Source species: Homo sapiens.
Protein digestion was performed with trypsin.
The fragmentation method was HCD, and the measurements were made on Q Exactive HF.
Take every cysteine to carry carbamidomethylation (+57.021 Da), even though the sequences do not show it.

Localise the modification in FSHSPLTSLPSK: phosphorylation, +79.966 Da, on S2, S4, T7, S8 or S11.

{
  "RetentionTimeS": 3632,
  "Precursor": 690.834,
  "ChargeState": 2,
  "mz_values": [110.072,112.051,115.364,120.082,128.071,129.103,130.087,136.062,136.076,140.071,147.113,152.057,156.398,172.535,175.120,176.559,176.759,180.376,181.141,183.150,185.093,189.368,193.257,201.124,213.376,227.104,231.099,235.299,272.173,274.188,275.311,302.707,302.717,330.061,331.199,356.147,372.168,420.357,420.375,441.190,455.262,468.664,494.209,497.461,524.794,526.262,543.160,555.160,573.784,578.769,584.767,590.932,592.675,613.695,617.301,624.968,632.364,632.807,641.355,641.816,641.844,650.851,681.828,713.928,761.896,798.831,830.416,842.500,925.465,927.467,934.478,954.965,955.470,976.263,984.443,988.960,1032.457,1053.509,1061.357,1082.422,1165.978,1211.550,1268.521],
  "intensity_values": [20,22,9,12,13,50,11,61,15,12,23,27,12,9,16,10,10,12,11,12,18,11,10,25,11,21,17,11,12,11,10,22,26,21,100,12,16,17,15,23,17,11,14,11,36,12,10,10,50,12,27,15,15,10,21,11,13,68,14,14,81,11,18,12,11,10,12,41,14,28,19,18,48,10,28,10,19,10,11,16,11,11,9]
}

When tested against b(3) at 372.168 and y(10)^2 at 573.784, the placement at S4 holds and the placement at S2 does not. The observation of y(6) at 632.364 and y(8) at 842.500 is consistent with S4 and inconsistent with T7. Modification at S4 explains y(6) at 632.364 and y(8) at 842.500; modification at S8 does not. The modification is placed on S4, which gives FSHS[Phospho]PLTSLPSK.

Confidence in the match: 0.99
What each peak is: 110.07 is imm(H), 120.08 is imm(F), 129.10 is y(1)-H2O, 130.09 is y(1)-NH3, 147.11 is y(1), 331.20 is y(3), 372.17 is b(3), 441.19 is b(4)-H3PO4, 524.79 is y(10)-H3PO4^2, 573.78 is y(10)^2, 617.30 is y(11)^2, 632.36 is y(6), 641.84 is p-H3PO4^2, 681.83 is p-H2O^2, 842.50 is y(8), 1032.46 is b(9)-H2O